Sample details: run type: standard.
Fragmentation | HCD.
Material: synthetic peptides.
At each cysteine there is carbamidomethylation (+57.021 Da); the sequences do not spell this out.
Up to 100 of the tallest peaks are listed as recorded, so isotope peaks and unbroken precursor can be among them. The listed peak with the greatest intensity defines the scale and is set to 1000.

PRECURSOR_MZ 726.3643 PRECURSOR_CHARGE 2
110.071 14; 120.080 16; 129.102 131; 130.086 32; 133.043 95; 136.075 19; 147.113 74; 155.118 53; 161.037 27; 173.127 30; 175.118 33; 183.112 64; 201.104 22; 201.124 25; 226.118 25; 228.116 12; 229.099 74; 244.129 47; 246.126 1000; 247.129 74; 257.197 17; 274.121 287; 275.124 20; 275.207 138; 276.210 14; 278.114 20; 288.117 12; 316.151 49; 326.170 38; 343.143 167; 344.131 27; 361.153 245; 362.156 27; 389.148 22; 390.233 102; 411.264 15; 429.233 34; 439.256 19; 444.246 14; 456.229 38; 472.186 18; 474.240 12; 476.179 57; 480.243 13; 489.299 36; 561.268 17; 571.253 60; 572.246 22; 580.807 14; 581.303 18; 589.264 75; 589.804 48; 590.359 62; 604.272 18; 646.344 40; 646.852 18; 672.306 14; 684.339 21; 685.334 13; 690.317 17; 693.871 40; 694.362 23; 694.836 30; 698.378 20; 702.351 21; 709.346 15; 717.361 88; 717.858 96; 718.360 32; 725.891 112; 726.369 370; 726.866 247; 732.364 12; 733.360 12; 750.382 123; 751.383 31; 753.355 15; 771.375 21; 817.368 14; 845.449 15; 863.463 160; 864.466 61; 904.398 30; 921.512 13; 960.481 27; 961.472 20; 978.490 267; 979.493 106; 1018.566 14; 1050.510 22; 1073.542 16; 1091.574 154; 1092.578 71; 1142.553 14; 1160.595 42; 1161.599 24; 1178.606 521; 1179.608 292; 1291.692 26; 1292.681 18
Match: CLSLDLCTVDKK - 99%
Molecular formula: C60H106N16O21S2; Precursor error: -1.3 ppm; Bonds covered: 10 of 11
Peak identities: 147.113 = y1, 275.207 = y2, 390.233 = y3, 489.299 = y4, 750.382 = y6, 863.463 = y7, 978.490 = y8, 1091.574 = y9, 1178.606 = y10, 589.804 = y10^2+, 1291.692 = y11, 646.344 = y11^2+, 274.121 = b2, 361.153 = b3, 474.240 = b4, 589.264 = b5, 702.351 = b6, 129.102 = y1-H2O, 130.086 = y1-NH3, 257.197 = y2-H2O, 732.364 = y6-H2O, 845.449 = y7-H2O, 960.481 = y8-H2O, 1160.595 = y10-H2O, 580.807 = y10-H2O^2+, 343.143 = b3-H2O, 456.229 = b4-H2O, 571.253 = b5-H2O, 684.339 = b6-H2O, 133.043 = a1, 246.126 = a2, 561.268 = a5, 717.361 = precursor-H2O^2+, 717.858 = precursor-NH3^2+, 726.369 = precursor^2+, 173.127 = int. LS-CO, 183.112 = int. LS-H2O, 201.124 = int. LS, 244.129 = int. DK, 316.151 = int. SLD, 389.148 = int. DLC, 429.233 = int. LSLD, 444.246 = int. TVDK, 476.179 = int. CTVD, 247.129 = a2 iso1, 275.124 = b2 iso1, 276.210 = y2 iso1, 362.156 = b3 iso1, 718.360 = precursor-NH3^2+ iso1, 726.866 = precursor^2+ iso1, 751.383 = y6 iso1, 864.466 = y7 iso1, 979.493 = y8 iso1, 1092.578 = y9 iso1, 1161.599 = y10-H2O iso1, 1179.608 = y10 iso1